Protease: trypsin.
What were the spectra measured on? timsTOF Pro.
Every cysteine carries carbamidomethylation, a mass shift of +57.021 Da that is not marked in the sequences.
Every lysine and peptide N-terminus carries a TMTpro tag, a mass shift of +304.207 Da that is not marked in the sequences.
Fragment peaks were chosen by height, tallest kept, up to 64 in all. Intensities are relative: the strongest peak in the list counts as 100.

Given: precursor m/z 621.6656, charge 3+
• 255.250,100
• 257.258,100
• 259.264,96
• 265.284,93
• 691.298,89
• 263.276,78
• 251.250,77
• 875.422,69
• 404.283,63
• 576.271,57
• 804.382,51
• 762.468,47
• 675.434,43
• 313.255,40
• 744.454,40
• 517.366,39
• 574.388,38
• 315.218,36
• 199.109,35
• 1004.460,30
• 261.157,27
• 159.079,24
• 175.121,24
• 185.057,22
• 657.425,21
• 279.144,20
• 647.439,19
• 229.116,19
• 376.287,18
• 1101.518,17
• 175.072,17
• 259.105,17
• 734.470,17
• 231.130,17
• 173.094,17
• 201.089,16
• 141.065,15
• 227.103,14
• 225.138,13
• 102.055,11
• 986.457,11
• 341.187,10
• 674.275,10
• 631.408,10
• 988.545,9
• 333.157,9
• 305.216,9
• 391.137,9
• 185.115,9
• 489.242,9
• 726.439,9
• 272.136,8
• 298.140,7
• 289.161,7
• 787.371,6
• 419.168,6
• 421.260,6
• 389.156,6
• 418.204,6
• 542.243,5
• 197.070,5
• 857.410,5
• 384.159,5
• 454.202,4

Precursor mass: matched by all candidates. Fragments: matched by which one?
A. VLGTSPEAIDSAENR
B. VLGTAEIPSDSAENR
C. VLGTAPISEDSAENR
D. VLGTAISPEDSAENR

VLGTSPEAIDSAENR, labeled A. Matched b and y ions by option: 15 for A, 10 for B, 10 for C and 10 for D.

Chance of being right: 99%
Fragment assignments: imm E (102.055), y1 (175.121), int. PE-28 (199.109), y3-17(2+) (201.089), int. PE (227.103), int. ID (229.116), y2-17 (272.136), y2 (289.161), int. PEA (298.140), cleaved tag (305.216), a1 (376.287), b1 (404.283), y3 (418.204), y4 (489.242), b2 (517.366), b3 (574.388), y5 (576.271), a4 (647.439), b4-18 (657.425), y6-17 (674.275), b4 (675.434), y6 (691.298), a5 (734.470), b5-18 (744.454), b5 (762.468), y7 (804.382), y8-18 (857.410), y8 (875.422), y9-18 (986.457), y9 (1004.460), y10 (1101.518)